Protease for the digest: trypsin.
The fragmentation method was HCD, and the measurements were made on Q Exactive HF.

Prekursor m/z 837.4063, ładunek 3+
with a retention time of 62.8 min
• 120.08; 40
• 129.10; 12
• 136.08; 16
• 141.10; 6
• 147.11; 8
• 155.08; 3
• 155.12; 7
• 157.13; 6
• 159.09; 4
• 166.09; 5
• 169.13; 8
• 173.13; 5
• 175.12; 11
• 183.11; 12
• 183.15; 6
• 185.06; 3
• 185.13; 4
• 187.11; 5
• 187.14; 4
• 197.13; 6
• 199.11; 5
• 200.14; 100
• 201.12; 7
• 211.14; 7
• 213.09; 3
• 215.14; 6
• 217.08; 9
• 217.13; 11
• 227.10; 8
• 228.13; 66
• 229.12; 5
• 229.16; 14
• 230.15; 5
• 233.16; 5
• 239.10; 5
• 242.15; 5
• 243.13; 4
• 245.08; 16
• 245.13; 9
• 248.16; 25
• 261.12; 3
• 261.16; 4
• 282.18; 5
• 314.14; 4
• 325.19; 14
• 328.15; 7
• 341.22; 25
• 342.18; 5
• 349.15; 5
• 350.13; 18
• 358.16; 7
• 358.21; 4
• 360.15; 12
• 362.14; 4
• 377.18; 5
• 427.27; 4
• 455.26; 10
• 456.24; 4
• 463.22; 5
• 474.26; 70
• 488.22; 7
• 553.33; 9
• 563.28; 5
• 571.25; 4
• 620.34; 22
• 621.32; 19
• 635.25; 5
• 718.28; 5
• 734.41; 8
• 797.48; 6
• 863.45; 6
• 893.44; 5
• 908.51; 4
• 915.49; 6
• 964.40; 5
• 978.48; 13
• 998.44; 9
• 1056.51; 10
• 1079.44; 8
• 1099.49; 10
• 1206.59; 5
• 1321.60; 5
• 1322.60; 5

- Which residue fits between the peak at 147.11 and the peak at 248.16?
  With a residue mass of 101.05, threonine (T) matches the gap of 101.05.

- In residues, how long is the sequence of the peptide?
  It contains 21 residues.

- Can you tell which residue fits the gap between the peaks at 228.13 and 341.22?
  The peaks are 113.09 apart, matching leucine or isoleucine (L/I) with residue mass 113.08.

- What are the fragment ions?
  120.08 is immonium F; 129.10 is y1-H2O; 147.11 is y1; 183.15 is int IP-CO; 187.14 is int TI-CO; 197.13 is int TI-H2O; 199.11 is int PE-CO; 200.14 is a2; 211.14 is int IP; 215.14 is int TI; 217.08 is int N[Deamidated]E-CO; 217.13 is int PF-CO; 227.10 is int PE; 228.13 is b2; 229.12 is y4-NH3++; 230.15 is y2-H2O; 233.16 is int IF-CO; 243.13 is int EI; 245.08 is int N[Deamidated]E; 245.13 is int PF; 248.16 is y2; 261.16 is int IF; 328.15 is int PET; 341.22 is b3; 358.16 is int LN[Deamidated]E; 358.21 is int IPF; 360.15 is int PFD; 456.24 is y4-H2O; 474.26 is y4; 488.22 is int PFDQ; 621.32 is y5; 635.25 is int PFDQM[Oxidation]; 734.41 is y6; 863.45 is y7; 978.48 is y8; 1206.59 is y10; 1321.60 is y11; 1322.60 is y11 isotope

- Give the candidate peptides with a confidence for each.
  1) NIIPFDQM[Oxidation]TIDDLN[Deamidated]EIFPETK: very high

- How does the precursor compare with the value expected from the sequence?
  From the calculated m/z, 837.4051, an error of +1.5 ppm follows.

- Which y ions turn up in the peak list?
  y1, y2, y4, y5, y6, y7, y8, y10 and y11.